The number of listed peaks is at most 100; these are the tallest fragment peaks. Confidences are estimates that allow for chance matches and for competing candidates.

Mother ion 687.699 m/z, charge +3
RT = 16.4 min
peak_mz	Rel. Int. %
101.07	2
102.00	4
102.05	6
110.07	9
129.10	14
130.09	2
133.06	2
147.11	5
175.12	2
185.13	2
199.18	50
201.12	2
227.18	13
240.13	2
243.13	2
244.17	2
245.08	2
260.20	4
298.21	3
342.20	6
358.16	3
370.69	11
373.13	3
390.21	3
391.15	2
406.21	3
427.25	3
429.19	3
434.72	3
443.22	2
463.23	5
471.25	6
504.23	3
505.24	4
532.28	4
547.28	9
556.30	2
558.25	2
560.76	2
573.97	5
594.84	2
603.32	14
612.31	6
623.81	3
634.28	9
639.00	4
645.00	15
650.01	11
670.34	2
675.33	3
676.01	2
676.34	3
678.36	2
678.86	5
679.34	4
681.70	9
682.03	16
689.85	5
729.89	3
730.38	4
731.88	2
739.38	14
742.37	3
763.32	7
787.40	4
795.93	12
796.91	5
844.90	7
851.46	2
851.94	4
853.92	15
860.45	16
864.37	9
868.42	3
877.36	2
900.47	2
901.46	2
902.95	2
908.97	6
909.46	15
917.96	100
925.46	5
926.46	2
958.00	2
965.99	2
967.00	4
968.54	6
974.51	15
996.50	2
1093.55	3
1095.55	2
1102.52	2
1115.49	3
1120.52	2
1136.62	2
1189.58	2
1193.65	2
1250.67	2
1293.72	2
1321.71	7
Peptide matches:
* LIDEIVREPAGGAHANRDK	99%
Modified residues: none; Molecular formula: C87H145N29O29; Calculated mass: 2060.0763 Da; Explained intensity: 70%; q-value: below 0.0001; Species: Cellulophaga lytica
Matched peaks: 102.05 [E immonium], 110.07 [H immonium], 129.10 [y1-H2O], 130.09 [y1-NH3], 147.11 [y1], 199.18 [a2], 227.18 [b2], 243.13 [EI internal], 245.08 [DE internal], 342.20 [b3], 358.16 [IDE internal], 370.69 [y6^2+], 406.21 [y7^2+], 434.72 [y8^2+], 463.23 [y9^2+], 471.25 [b4], 532.28 [y4], 547.28 [y11^2+], 573.97 [y16^3+], 603.32 [y5], 612.31 [y17^3+], 650.01 [y18^3+], 681.70 [p-H2O^3+], 682.03 [p-NH3^3+], 689.85 [y13^2+], 729.89 [b14^2+], 730.38 [y14-H2O^2+], 739.38 [y14^2+], 795.93 [y15^2+], 851.94 [y16-NH3^2+], 860.45 [y16^2+], 908.97 [y17-H2O^2+], 909.46 [y17-NH3^2+], 917.96 [y17^2+], 925.46 [y9], 958.00 [b18^2+], 965.99 [y18-NH3^2+], 968.54 [b8], 974.51 [y18^2+], 996.50 [y10], 1093.55 [y11], 1136.62 [b10], 1193.65 [b11], 1250.67 [b12], 1293.72 [a13], 1321.71 [b13]

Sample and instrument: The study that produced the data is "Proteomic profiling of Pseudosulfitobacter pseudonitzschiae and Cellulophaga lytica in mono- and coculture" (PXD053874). Organisms in this study: Cellulophaga lytica and Pseudosulfitobacter pseudonitzschiae. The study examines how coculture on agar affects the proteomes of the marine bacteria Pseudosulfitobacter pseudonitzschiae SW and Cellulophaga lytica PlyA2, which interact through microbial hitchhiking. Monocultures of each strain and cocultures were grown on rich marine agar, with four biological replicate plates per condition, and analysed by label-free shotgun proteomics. Experimental condition: material: cells from agar colonies; medium: RMAR agar (1.2% agar). The proteins underwent trypsin digestion. Mass spectrometer: Orbitrap Exploris 480. Fragmentation method: HCD.